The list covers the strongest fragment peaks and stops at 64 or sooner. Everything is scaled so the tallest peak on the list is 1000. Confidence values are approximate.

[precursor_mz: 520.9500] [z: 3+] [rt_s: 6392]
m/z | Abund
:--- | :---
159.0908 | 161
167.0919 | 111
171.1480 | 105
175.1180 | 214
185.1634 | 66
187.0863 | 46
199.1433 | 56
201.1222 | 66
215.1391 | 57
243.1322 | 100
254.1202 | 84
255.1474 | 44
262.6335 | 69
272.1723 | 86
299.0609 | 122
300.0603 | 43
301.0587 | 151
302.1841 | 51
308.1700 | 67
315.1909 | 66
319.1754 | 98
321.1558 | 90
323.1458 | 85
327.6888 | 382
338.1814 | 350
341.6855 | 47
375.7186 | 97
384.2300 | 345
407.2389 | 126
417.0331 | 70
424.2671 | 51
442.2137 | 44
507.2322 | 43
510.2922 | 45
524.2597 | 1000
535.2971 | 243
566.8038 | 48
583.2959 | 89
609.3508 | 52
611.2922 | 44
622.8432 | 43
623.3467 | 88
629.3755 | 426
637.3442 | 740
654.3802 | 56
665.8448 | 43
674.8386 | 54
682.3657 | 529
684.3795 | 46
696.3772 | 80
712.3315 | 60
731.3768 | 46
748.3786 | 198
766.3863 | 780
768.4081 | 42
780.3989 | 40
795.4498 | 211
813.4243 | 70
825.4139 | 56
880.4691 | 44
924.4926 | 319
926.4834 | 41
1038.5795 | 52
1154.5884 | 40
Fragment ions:
159.0908,immonium W
175.1180,y1
185.1634,a2
215.1391,internal LE-CO
243.1322,internal LE
254.1202,y3-NH3^2
262.6335,y3^2
308.1700,internal IH(+57.02)
319.1754,y4^2
321.1558,y2-NH3
323.1458,internal H(+57.02)Q
338.1814,y2
341.6855,b5^2
407.2389,b3
507.2322,y3-NH3
524.2597,y3
535.2971,b4
583.2959,internal IH(+57.02)QF
637.3442,y4
674.8386,y9^2
682.3657,b5
731.3768,y10^2
748.3786,y5-H2O
766.3863,y5
795.4498,b6
924.4926,b7
1154.5884,y8
Likeliest peptide: VIH(+57.02)QFLELWYR, probability 0.85
PTMs: carbamidomethylation on H3
Matched intensity: 64%
Protein's organism: Arabidopsis thaliana
Stretches of unproven order: none

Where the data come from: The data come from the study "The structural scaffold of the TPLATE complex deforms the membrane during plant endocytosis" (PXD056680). The biological source of the sample is Arabidopsis thaliana. Protease used: trypsin.